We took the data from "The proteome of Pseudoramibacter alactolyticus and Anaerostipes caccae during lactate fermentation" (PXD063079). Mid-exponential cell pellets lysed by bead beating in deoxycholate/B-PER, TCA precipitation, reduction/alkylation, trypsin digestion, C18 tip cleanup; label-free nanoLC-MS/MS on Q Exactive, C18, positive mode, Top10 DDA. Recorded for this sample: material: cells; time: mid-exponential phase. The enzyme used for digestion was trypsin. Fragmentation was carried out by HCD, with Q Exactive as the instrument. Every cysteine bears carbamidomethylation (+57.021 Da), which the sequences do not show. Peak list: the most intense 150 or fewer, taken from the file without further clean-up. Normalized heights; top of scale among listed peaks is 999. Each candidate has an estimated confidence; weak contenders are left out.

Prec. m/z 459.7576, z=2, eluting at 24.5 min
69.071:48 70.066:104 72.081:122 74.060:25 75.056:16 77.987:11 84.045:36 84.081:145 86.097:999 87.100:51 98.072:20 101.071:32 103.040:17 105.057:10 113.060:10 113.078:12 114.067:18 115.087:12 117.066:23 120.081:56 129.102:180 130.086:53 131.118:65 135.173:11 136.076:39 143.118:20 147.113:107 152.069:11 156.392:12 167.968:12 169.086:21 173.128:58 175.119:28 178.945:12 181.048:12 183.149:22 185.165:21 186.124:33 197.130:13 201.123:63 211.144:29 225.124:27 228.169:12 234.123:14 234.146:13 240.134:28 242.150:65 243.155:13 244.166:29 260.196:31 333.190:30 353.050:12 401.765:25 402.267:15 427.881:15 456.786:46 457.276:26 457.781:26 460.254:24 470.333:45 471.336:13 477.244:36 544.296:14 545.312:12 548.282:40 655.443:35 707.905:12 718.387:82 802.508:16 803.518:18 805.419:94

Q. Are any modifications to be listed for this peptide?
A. No, nothing to report.

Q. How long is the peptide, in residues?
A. A total of 9 residues.

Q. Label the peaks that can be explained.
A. immonium K-NH3 = 84.081, immonium L/I = 86.097, immonium L/I M+1 = 87.100, y1-H2O+ = 129.102, y1-NH3+ = 130.086, y1+ = 147.113, a2+ = 173.128, b2+ = 201.123, b3-H2O+ = 240.134, int(GLA) = 242.150, int(GLA) M+1 = 243.155, y2+ = 333.190, y4+ = 477.244, y5+ = 548.282, y7+ = 718.387, y8+ = 805.419

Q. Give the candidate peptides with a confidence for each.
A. ISGLAGSWK
Assignment confidence: almost certain, 99%

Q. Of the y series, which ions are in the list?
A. y1, y2, y4, y5, y7 and y8.

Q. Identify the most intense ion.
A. The peak at m/z 86.097 is assigned to immonium L/I, which represents the immonium ion of leucine or isoleucine.